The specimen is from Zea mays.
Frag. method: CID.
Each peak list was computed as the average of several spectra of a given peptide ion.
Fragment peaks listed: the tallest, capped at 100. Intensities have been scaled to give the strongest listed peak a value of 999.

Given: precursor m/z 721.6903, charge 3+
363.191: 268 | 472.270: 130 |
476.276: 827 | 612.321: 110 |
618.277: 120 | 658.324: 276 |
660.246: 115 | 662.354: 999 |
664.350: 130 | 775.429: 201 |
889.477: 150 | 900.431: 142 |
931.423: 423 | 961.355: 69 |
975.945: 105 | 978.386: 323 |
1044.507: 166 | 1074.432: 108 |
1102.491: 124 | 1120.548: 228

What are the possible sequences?
VLGTTGEASDIDDNLWLTSR
Probability: 99%

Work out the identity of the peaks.
y3+ 363.191, y4+ 476.276, y5+ 662.354, y6+ 775.429, y7+ 889.477, y18++ 975.945, b5+ 472.270, b10+ 931.423, b11+ 1044.507, y9-NH3+ 1102.491

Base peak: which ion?
mz=662.354; ion=y5+; description=the last 5 residues (WLTSR), charge 1+